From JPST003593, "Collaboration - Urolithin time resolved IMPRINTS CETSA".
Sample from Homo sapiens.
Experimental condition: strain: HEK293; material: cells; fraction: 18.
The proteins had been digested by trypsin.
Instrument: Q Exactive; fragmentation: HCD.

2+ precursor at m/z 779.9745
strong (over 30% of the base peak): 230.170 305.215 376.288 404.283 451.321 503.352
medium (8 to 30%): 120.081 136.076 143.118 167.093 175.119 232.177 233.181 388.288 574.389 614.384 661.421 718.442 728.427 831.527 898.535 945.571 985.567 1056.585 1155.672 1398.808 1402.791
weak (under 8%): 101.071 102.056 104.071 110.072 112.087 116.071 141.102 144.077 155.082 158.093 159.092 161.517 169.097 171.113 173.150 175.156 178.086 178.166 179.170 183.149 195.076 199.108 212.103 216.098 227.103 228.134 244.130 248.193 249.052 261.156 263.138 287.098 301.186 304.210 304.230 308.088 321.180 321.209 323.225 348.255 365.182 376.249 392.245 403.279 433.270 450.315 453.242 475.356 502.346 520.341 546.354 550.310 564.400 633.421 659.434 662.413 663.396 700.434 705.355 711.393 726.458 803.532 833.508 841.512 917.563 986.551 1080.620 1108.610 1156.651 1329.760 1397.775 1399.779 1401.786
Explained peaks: [(451.321, "y1"), (614.384, "y2"), (728.427, "y3"), (841.512, "y4"), (898.535, "y5"), (985.567, "y6"), (1155.672, "y8"), (404.283, "b1"), (503.352, "b2"), (574.389, "b3"), (661.421, "b4"), (718.442, "b5"), (831.527, "b6"), (945.571, "b7"), (700.434, "b5-H2O"), (376.288, "a1"), (475.356, "a2"), (803.532, "a6"), (143.118, "int. VA-CO"), (171.113, "int. VA"), (216.098, "int. ASG"), (228.134, "int. LN"), (136.076, "imm. Y"), (305.215, "cleaved tag")]
Peptide call: [+304.2071]-VVASGLNYK[+304.2071] (confident, 99%)
PTMs: a TMTpro tag on the N-terminus and a TMTpro tag on K9
Molecular formula: C59[13C]14H121N13[15N]4O19
Calculated mass: 1557.9376 Da
Mass error: -2.0 ppm
Share of listed intensity explained: 57%
Bond coverage: 8 of 8
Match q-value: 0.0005
Protein: NBAS subunit of NRZ tethering complex (NBAS, A2RRP1)
Protein's organism: Homo sapiens
Residues the ladder does not order: none